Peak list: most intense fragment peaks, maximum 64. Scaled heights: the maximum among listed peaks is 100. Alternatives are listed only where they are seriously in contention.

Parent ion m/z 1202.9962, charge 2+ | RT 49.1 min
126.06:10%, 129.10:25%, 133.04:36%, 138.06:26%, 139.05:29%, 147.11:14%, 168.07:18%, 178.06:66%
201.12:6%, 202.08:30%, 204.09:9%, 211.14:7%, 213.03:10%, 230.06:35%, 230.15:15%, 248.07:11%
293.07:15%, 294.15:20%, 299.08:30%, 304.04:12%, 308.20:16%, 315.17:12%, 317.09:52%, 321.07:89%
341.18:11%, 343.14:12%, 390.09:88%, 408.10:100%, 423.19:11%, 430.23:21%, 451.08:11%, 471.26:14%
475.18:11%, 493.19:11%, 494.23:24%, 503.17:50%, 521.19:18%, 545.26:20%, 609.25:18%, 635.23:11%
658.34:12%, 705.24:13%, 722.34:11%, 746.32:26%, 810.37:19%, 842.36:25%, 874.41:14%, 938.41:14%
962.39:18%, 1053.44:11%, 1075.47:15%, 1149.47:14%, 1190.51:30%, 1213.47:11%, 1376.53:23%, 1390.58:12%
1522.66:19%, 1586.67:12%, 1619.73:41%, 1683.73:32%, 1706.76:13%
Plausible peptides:
1. C(+57.02)C(+57.02)SINSPPLYC(+57.02)DSEIDAEM(+15.99)K (confident, 99%)
PTMs: carbamidomethylation on C1, carbamidomethylation on C2, carbamidomethylation on C11 and oxidation on M19
Explained intensity: 71%
Order not shown by the fragments: P8-L9, S13-E14
Matched peaks:
126.06:10% n/a, 129.10:25% y1-18, 133.04:36% a1, 138.06:26% n/a, 139.05:29% n/a, 147.11:14% y1, 168.07:18% n/a, 178.06:66% n/a
201.12:6% internal SI, 202.08:30% internal NS, 204.09:9% n/a, 211.14:7% internal PL, 213.03:10% n/a, 230.06:35% internal C(+57.02)S-18, 230.15:15% y2-64, 248.07:11% internal C(+57.02)S
293.07:15% a2, 294.15:20% y2, 299.08:30% n/a, 304.04:12% n/a, 308.20:16% internal PPL, 315.17:12% internal SIN, 317.09:52% n/a, 321.07:89% b2
341.18:11% n/a, 343.14:12% n/a, 390.09:88% b3-18, 408.10:100% b3, 423.19:11% y3, 430.23:21% y4-64, 451.08:11% n/a, 471.26:14% internal PPLY
475.18:11% n/a, 493.19:11% a4, 494.23:24% y4, 503.17:50% b4-18, 521.19:18% b4, 545.26:20% y5-64, 609.25:18% y5, 635.23:11% b5
658.34:12% y6-64, 705.24:13% b6-17, 722.34:11% y6, 746.32:26% internal PPLYC(+57.02)D, 810.37:19% y14-64^2+, 842.36:25% y14^2+, 874.41:14% y8-64, 938.41:14% y8
962.39:18% n/a, 1053.44:11% y9, 1075.47:15% n/a, 1149.47:14% y10-64, 1190.51:30% n/a, 1213.47:11% y10, 1376.53:23% y11, 1390.58:12% n/a
1522.66:19% n/a, 1586.67:12% y13, 1619.73:41% y14-64, 1683.73:32% y14, 1706.76:13% y15-64

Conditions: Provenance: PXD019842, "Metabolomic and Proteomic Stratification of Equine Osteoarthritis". The sample was obtained from Equus caballus. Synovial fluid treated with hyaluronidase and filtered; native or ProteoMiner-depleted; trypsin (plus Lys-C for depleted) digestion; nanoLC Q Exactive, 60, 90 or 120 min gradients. Conditions of this sample: material: synovial fluid; extract: ProteoMiner depleted. Digestion of the proteins employed trypsin. Run on Q Exactive.